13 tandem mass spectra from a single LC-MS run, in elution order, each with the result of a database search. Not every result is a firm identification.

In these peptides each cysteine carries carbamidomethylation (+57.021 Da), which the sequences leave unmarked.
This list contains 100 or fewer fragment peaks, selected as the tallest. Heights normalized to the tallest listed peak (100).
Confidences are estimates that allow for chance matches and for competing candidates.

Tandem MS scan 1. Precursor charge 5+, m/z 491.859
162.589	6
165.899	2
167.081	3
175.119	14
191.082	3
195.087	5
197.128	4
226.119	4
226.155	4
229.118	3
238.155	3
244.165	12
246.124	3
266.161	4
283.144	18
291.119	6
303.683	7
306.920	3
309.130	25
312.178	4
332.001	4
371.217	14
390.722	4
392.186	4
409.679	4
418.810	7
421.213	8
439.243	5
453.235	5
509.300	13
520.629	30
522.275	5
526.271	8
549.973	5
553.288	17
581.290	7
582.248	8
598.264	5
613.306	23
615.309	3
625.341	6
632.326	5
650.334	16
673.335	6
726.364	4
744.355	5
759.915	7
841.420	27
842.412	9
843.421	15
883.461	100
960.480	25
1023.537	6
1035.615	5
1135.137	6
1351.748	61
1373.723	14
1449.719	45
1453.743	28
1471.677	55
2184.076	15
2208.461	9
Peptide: HGNLCLDKINALHKPAYEHPK - 90%
Monoisotopic mass: 2454.2590 Da; Matched intensity: 28%; Protein: UDP-N-acetylglucosamine--peptide N-acetylglucosaminyltransferase 110 kDa subunit (LOC113113572, A0A6P6QQC6); Measured neutral mass: 2454.259 Da
Annotated peaks:
* 244.165 = y2
* 673.335 = y5
* 841.420 = y7
* 421.213 = y7^2+
* 625.341 = y16^3+
* 195.087 = b2
* 309.130 = b3
* 582.248 = b5
* 526.271 = b9^2+
* 226.155 = y2-18
* 291.119 = b3-18
* 883.461 = b16-17^2+
* 598.264 = internal PAYEH

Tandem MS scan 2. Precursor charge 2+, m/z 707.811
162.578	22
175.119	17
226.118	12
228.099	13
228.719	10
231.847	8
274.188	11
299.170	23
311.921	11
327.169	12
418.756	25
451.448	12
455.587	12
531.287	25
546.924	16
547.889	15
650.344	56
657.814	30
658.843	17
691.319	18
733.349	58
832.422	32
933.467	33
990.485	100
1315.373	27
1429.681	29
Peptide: TGS[Phospho]VGTVSDQEVR - 70%; alternatively T[Phospho]GSVGTVSDQEVR - 30%
These differ only in where the modification sits.
Protein: Ras-associated and pleckstrin homology domains-containing protein 1b (raph1b, A0A6P6JIA7); Measured neutral mass: 1413.607 Da
Annotated peaks, assuming the first:
* 175.119 = y1
* 274.188 = y2
* 531.287 = y4
* 733.349 = y6
* 832.422 = y7
* 933.467 = y8
* 990.485 = y9
* 228.099 = b3-98
* 327.169 = b4-98

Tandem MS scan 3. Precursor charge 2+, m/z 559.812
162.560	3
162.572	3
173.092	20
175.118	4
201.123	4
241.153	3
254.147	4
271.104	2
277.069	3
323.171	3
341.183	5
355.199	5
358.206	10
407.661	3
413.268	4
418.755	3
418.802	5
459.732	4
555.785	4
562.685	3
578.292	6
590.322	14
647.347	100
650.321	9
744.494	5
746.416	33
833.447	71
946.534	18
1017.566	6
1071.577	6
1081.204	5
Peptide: TAISESNLRK - 90%
Monoisotopic mass: 1117.6091 Da; Matched intensity: 43%; Protein: Tumor susceptibility gene 101 protein-like (LOC113106248, A0A6P6PSB4); Measured neutral mass: 1117.609 Da
Annotated peaks:
* 746.416 = y6
* 833.447 = y7
* 946.534 = y8
* 1017.566 = y9
* 173.092 = b2
* 355.199 = b4-18
* 201.123 = internal IS

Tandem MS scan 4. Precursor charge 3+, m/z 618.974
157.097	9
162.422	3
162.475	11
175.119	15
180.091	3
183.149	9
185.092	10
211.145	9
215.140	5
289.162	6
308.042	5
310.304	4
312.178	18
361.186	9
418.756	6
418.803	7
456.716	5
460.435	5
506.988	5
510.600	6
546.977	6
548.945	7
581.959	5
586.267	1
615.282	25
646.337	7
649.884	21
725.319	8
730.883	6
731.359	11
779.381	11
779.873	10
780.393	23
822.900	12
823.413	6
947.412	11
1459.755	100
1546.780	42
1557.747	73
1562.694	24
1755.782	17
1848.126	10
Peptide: LPSPAGSVKAS[Phospho]PELEHR - 85%
Monoisotopic mass: 1853.9037 Da; Matched intensity: 60%; Protein: Transmembrane protein 266 isoform X1 (tmem266, A0A6P6JFZ5); Measured neutral mass: 1853.900 Da
Annotated peaks:
* 175.119 = y1
* 312.178 = y2
* 780.393 = y6
* 947.412 = y7
* 1557.747 = y14
* 779.381 = y14^2+
* 822.900 = y15^2+
* 211.145 = b2
* 646.337 = y12-98^2+
* 1459.755 = y14-98
* 1546.780 = y15-98
* 183.149 = a2
* 157.097 = internal PS-28
* 185.092 = internal PS

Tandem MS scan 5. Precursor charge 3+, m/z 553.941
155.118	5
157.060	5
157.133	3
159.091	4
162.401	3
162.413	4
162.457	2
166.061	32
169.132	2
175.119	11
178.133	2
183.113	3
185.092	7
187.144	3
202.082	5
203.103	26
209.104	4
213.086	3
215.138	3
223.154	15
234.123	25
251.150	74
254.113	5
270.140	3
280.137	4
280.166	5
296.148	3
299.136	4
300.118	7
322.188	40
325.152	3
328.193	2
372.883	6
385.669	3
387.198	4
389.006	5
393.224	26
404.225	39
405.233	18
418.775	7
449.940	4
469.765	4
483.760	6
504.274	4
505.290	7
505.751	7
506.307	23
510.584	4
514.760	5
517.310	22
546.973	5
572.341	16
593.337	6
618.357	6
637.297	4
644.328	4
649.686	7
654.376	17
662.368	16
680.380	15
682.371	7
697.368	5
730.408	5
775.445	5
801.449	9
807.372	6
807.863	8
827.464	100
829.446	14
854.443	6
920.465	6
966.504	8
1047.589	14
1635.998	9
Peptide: IHAALSSLKGS[Phospho]PTNSP - 80%; alternatively IHAALSS[Phospho]LKGSPTNSP - 15%
These differ only in where the modification sits.
Protein: Tetratricopeptide repeat protein 39B (LOC113065793, A0A6P6M9Y5); Measured neutral mass: 1658.801 Da
Annotated peaks, assuming the first:
* 203.103 = y2
* 251.150 = b2
* 322.188 = b3
* 393.224 = b4
* 506.307 = b5
* 593.337 = b6
* 680.380 = b7
* 185.092 = y2-18
* 299.136 = y3-18
* 300.118 = y3-17
* 662.368 = b7-18
* 775.445 = b8-18
* 1047.589 = b11-98
* 223.154 = a2
* 280.137 = internal HAA

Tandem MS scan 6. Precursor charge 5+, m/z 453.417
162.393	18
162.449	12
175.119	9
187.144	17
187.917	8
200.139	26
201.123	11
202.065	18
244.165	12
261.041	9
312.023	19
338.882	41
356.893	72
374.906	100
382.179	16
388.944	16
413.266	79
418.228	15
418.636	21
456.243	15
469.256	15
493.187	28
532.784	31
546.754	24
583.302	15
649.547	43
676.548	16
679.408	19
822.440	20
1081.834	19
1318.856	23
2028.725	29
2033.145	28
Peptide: MDKDHNDEITLEEFKEAAK - 90%
Monoisotopic mass: 2262.0474 Da; Matched intensity: 17%; Measured neutral mass: 2262.049 Da
Annotated peaks:
* 418.228 = y4
* 822.440 = y7
* 532.784 = y9^2+
* 583.302 = y10^2+
* 493.187 = b8^2+
* 200.139 = y2-18
* 201.123 = y2-17

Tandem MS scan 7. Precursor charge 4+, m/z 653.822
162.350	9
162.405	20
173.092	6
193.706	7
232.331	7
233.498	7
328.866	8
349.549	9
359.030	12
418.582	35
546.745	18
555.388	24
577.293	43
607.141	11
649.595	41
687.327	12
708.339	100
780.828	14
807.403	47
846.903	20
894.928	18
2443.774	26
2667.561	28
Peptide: EFHHHKDKLNEYNIVMDTVSR - 60%
Measured neutral mass: 2611.259 Da
Annotated peaks:
* 577.293 = y5
* 708.339 = y6
* 807.403 = y7
* 846.903 = b13^2+
* 894.928 = b14-17^2+

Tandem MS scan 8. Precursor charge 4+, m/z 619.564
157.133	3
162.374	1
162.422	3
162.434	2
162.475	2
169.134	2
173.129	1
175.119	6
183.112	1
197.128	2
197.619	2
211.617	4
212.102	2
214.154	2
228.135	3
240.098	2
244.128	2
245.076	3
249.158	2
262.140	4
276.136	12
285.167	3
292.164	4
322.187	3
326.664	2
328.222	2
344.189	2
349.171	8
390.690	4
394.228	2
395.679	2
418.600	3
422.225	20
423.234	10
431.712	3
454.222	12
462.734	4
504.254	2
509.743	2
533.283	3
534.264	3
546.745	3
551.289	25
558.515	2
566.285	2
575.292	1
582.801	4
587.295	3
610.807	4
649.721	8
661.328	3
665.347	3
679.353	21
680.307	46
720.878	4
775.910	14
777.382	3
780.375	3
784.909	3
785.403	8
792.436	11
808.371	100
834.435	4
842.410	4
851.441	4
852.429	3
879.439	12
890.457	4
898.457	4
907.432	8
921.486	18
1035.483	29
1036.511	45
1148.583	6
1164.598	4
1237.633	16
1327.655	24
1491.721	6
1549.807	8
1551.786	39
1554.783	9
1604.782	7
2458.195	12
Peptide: RQHEEQVQIYKDELQQTFR - 99%
Monoisotopic mass: 2474.2302 Da; Matched intensity: 78%; Measured neutral mass: 2474.227 Da
Annotated peaks:
* 175.119 = y1
* 322.187 = y2
* 423.234 = y3
* 551.289 = y4
* 679.353 = y5
* 792.436 = y6
* 921.486 = y7
* 1036.511 = y8
* 1164.598 = y9
* 582.801 = y9^2+
* 1327.655 = y10
* 720.878 = y11^2+
* 784.909 = y12^2+
* 834.435 = y13^2+
* 898.457 = y14^2+
* 285.167 = b2
* 422.225 = b3
* 211.617 = b3^2+
* 276.136 = b4^2+
* 680.307 = b5
* 808.371 = b6
* 907.432 = b7
* 454.222 = b7^2+
* 1035.483 = b8
* 1148.583 = b9
* 1554.783 = b12
* 842.410 = b13^2+
* 533.283 = y4-18
* 534.264 = y4-17
* 661.328 = y5-18
* 1551.786 = y12-17
* 775.910 = y12-18^2+
* 395.679 = b6-18^2+
* 509.743 = b8-17^2+
* 566.285 = b9-17^2+
* 394.228 = a3
* 780.375 = a6
* 879.439 = a7
* 228.135 = internal QV
* 244.128 = internal KD
* 245.076 = internal DE
* 292.164 = internal YK

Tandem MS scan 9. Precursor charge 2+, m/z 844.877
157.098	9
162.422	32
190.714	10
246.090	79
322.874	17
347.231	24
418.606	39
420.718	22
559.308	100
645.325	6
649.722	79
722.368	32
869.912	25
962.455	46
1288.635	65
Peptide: MNYTAEQEYPDLSK - 90%
Monoisotopic mass: 1687.7400 Da; Matched intensity: 48%; Protein: creatine kinase (LOC113063356, A0A6P6M0Y5); Measured neutral mass: 1687.739 Da
Annotated peaks:
* 347.231 = y3
* 559.308 = y5
* 722.368 = y6
* 246.090 = b2
* 962.455 = y8-17

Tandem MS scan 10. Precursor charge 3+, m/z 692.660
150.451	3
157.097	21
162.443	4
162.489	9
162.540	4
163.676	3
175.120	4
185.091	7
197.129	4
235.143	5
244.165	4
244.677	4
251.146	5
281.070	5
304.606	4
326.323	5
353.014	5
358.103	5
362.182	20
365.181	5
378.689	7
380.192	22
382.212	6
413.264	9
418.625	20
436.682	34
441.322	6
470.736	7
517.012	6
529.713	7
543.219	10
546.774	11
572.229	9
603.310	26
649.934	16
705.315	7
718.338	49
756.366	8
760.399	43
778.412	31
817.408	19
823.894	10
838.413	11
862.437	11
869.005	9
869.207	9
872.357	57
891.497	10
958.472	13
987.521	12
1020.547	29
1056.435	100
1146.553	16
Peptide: EIHPSITLEPSPNYSS[Phospho]PK - 70%; alternatively EIHPSITLEPSPNY[Phospho]SSPK - 10%; alternatively EIHPSITLEPSPNYS[Phospho]SPK - 5%
These differ only in where the modification sits.
Protein: Disks large-associated protein 1-like isoform X1 (LOC113095751, A0A6P6P6V6); Measured neutral mass: 2074.958 Da
Annotated peaks, assuming the first:
* 244.165 = y2
* 872.357 = y7
* 436.682 = y7^2+
* 1056.435 = y9
* 380.192 = b3
* 778.412 = b7
* 891.497 = b8
* 1020.547 = b9
* 157.097 = y3-98^2+
* 958.472 = y9-98
* 362.182 = b3-18
* 760.399 = b7-18
* 185.091 = internal PS
Probably co-isolated: VYLVHEGYQGLVDGGDNIK (3+, m/z 692.68): y6 603.310, y7 718.338, y8 817.408, b10 1146.553

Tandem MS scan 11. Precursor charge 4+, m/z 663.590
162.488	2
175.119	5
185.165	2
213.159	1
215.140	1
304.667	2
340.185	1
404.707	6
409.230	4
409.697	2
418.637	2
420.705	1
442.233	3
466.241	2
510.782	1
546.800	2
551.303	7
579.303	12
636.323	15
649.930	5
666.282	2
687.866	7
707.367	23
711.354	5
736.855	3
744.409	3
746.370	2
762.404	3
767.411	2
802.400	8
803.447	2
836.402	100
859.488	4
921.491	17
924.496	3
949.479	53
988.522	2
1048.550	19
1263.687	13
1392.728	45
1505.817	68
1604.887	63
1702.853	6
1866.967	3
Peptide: ARVDHGAEIVIETLRLS[Phospho]GGTSPHR - 55%; alternatively ARVDHGAEIVIET[Phospho]LRLSGGTSPHR - 30%; alternatively ARVDHGAEIVIETLRLSGGTS[Phospho]PHR - 10%
These differ only in where the modification sits.
Protein: Microtubule-associated protein (LOC113108378, A0A6P6Q501); Measured neutral mass: 2650.331 Da
Annotated peaks, assuming the first:
* 175.119 = y1
* 409.230 = y3
* 711.354 = y7
* 802.400 = y14^2+
* 1702.853 = y15
* 442.233 = b4
* 579.303 = b5
* 636.323 = b6
* 707.367 = b7
* 836.402 = b8
* 949.479 = b9
* 1048.550 = b10
* 1263.687 = y12-98
* 1392.728 = y13-98
* 736.855 = y13-18^2+
* 1505.817 = y14-98
* 1604.887 = y15-98
* 859.488 = y16-98^2+
* 409.697 = b8-18^2+
* 466.241 = b9-18^2+
* 687.866 = b13-17^2+
* 744.409 = b14-17^2+
* 551.303 = a5
* 921.491 = a9
* 185.165 = internal IV-28
* 213.159 = internal IV
* 215.140 = internal TL

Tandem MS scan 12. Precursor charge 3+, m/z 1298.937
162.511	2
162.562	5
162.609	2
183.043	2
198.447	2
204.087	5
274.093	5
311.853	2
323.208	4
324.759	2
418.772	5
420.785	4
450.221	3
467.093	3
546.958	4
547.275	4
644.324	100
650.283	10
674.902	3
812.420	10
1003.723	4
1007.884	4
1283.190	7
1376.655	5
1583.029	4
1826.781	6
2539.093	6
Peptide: unknown
Measured neutral mass: 3893.789 Da

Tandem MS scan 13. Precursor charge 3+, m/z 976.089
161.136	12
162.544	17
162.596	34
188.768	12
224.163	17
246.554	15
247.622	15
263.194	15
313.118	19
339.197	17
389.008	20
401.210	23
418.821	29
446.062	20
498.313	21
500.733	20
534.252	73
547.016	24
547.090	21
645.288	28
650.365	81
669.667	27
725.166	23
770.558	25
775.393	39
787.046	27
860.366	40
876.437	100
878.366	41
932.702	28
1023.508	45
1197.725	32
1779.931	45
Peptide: MLSEGSICEMNLES[Phospho]ELFTLQDSNAK - 40%; alternatively MLS[Phospho]EGSICEMNLESELFTLQDSNAK - 10%; alternatively MLSEGS[Phospho]ICEMNLESELFTLQDSNAK - 10%
These differ only in where the modification sits.
Measured neutral mass: 2925.245 Da
Annotated peaks, assuming the first:
* 534.252 = y5
* 775.393 = y7
* 876.437 = y8
* 1023.508 = y9
* 878.366 = b8
* 401.210 = y4-18
* 645.288 = y6-17
* 860.366 = b8-18

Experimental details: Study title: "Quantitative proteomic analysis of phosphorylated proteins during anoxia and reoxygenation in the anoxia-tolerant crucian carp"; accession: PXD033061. Sample origin: Carassius carassius. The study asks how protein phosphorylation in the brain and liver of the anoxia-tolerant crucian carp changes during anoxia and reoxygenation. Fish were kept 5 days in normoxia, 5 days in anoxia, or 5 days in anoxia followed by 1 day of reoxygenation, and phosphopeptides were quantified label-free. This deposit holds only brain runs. Conditions of this sample: material: brain; extract: phosphopeptides (TiO2 enrichment). The proteins underwent trypsin digestion. These spectra were measured on Q Exactive.